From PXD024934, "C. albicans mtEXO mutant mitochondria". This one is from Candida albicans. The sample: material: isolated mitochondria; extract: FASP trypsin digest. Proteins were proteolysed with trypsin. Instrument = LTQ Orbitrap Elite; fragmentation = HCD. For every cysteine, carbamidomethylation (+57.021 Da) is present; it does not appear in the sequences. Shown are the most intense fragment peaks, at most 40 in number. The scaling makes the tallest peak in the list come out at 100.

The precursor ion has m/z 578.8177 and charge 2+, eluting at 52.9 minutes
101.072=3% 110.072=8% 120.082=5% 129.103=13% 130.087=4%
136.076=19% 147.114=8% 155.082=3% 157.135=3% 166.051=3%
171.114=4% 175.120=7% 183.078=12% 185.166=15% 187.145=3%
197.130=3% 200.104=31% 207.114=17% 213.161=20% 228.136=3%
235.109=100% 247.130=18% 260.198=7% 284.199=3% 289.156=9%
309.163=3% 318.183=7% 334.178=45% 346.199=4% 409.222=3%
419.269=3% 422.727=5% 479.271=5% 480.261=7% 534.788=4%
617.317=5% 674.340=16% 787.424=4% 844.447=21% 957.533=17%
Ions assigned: 175.120 y1 | 409.222 y3 | 480.261 y4 | 617.317 y5 | 309.163 y5²⁺ | 674.340 y6 | 787.424 y7 | 844.447 y8 | 422.727 y8²⁺ | 957.533 y9 | 479.271 y9²⁺ | 200.104 b2 | 534.788 y10-NH3²⁺ | 183.078 b2-NH3 | 228.136 internal GLG | 284.199 internal LGL | 101.072 Imm-Q | 110.072 Imm-H | 120.082 Imm-F
Proposed sequence: AQLGLGHAFSR
Confidence: 99%
Other candidates: none close
PTMs: none | Calculated mass: 1155.6149 Da | Share of listed intensity explained: 35% | Bond coverage: 8 of 10 | Taxon: Candida albicans | Precursor neutral mass: 1155.621 Da